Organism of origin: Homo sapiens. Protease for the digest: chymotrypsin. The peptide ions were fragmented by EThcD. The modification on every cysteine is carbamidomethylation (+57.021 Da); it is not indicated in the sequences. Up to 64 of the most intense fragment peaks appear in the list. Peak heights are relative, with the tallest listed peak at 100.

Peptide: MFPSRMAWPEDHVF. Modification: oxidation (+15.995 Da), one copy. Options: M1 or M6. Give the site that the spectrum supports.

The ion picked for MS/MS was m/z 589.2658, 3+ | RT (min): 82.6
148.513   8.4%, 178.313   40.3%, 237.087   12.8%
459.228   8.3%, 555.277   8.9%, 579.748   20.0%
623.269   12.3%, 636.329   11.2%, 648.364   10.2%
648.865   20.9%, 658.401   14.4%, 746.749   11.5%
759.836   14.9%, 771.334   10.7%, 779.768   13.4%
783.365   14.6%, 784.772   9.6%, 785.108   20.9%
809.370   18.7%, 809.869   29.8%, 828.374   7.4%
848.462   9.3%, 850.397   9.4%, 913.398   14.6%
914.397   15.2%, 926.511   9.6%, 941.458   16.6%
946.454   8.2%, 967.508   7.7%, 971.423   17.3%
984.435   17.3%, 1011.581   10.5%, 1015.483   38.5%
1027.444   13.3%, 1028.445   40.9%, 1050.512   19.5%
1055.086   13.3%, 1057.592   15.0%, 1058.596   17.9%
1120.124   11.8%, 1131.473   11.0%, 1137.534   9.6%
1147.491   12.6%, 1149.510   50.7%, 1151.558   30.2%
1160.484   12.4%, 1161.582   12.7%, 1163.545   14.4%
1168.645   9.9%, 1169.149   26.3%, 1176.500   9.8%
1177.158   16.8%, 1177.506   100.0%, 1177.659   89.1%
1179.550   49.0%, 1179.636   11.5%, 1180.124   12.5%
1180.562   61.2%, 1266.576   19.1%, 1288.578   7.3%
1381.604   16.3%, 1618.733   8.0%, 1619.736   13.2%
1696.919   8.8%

Looking at c5 at 636.329 and y9 at 1147.491, the match is with M6, not with M1. Modified at M6: MFPSRM(ox)AWPEDHVF.

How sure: 99%
Explained peaks:
- c5, 636.329
- c12^2+, 759.836
- c6, 783.365
- c13^2+, 809.370
- z13^2+, 809.869
- z7, 913.398
- z7 isotope, 914.397
- z8, 984.435
- z9, 1131.473
- c9, 1137.534
- y9, 1147.491
- c10, 1266.576
- z10+H, 1288.578
- c11, 1381.604
- z13, 1618.733
- z13+H, 1619.736